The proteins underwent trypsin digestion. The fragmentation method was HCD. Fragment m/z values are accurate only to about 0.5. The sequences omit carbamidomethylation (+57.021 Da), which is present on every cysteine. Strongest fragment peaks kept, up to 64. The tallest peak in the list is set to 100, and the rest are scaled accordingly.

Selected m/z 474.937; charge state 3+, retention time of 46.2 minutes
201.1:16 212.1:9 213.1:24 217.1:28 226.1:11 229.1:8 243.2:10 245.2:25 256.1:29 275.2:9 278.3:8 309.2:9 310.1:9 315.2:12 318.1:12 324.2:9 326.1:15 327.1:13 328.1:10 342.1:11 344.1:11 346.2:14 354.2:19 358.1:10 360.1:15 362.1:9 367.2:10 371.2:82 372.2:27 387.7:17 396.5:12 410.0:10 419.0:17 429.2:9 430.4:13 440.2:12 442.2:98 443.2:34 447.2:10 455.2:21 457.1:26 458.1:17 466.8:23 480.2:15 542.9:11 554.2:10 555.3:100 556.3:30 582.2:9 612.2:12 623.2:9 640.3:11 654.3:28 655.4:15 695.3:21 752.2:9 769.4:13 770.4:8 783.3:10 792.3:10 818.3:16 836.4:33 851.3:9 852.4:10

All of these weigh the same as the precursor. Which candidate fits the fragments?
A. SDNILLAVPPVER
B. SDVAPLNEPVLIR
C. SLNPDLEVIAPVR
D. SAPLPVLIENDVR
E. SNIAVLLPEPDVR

Select C (SLNPDLEVIAPVR). How many b and y ions does each candidate match? 3 for A, 1 for B, 12 for C, 2 for D and 3 for E.

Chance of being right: 99%
Explained peaks: 371.2 y3; 442.2 y4; 555.3 y5; 654.3 y6; 783.3 y7; 201.1 b2; 315.2 b3; 640.3 b6; 769.4 b7; 256.1 y2-H2O; 372.2 y3 M+1; 443.2 y4 M+1; 556.3 y5 M+1; 655.4 y6 M+1; 770.4 b7 M+1